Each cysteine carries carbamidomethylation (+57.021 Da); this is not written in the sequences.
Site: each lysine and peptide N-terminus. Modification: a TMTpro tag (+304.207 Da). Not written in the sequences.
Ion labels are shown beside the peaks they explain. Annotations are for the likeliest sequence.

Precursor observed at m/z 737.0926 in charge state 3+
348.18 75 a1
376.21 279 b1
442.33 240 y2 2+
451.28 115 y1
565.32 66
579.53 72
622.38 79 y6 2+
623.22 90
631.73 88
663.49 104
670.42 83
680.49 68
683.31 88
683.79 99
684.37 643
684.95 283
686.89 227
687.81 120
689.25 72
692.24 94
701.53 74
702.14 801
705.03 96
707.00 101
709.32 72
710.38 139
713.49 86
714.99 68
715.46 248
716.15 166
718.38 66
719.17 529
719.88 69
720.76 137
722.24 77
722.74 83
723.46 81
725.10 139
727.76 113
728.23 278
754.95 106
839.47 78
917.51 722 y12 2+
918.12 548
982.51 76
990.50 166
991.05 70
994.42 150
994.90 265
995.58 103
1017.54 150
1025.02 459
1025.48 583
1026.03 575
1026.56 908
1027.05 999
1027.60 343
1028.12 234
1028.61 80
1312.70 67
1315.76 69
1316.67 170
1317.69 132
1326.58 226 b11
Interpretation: APGSVSYSSADKK
Reliability: strong, 90%
Mods: only the fixed ones; Chemical formula: C79[13C]21H164N18[15N]6O30; Calculated mass: 2208.2572 Da; Intensity explained: 13%; Cleavages seen: 4 of 12; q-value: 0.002; Protein: Internalin, putative (KY5_5654, A0A291QGE2); Position in protein: 542-554; Neutral mass: 2208.256 Da

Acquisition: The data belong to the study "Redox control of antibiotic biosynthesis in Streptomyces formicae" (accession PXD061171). The sample originates from Streptomyces formicae. The sample: material: whole-cell biomass; medium: SFM agar; time: 5 days growth. The digest was prepared with trypsin. Peptides were fragmented with CID and the spectra were recorded on Orbitrap Eclipse. Low-resolution MS/MS; allow 0.5 m/z on fragment masses.